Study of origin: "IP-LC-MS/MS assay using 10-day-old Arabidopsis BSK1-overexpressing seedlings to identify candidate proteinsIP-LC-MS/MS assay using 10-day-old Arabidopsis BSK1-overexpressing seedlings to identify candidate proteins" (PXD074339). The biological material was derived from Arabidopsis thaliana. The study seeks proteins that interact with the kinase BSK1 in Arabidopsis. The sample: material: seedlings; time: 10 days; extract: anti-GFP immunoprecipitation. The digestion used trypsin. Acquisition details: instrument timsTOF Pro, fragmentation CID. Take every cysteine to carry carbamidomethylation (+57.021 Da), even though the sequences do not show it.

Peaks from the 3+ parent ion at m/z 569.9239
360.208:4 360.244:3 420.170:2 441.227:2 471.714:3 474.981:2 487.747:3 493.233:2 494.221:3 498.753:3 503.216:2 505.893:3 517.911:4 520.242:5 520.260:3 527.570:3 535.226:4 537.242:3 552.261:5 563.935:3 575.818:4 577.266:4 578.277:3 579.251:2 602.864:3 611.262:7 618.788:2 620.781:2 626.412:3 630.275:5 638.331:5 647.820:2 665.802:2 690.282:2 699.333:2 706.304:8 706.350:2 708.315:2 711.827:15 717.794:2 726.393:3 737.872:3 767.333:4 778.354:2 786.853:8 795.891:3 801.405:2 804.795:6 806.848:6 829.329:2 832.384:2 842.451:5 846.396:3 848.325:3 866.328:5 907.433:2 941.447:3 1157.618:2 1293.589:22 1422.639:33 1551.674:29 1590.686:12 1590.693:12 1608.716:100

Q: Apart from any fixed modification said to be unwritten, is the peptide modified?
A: The answer is no.

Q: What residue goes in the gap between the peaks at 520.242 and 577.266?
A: The interval measures 57.024 and matches glycine (G), residue mass 57.021.

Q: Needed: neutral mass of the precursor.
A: Subtract 1.00728 from the m/z and multiply the result by 3: 1706.750 Da.

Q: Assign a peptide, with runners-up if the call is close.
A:
1. VGEEGRLTCEGCGGAR: 99%

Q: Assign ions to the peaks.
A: 1608.72 (y15); 1422.64 (y13); 1551.67 (y14); 1293.59 (y12); 711.83 (y13^2+); 1590.69 (y15-H2O); 706.30 (y7); 866.33 (y8); 520.24 (y5); 842.45 (b8); 360.21 (y4); 577.27 (y6); 767.33 (b15^2+); 563.94 (parent-H2O^3+); 848.33 (y8-H2O); 503.22 (y5-NH3); 618.79 (y11^2+); 493.23 (b9-NH3^2+)

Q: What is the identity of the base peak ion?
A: m/z 1608.716 corresponds to y15, i.e. the last 15 residues (GEEGRLTCEGCGGAR), charge 1+.

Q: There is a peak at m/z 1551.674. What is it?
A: m/z 1551.674 represents y14, namely the last 14 residues (EEGRLTCEGCGGAR), charge 1+.

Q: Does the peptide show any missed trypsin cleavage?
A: The chain stayed uncut after R6, which makes 1.

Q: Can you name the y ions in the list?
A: y4, y5, y6, y7, y8, y11, y12, y13, y14 and y15.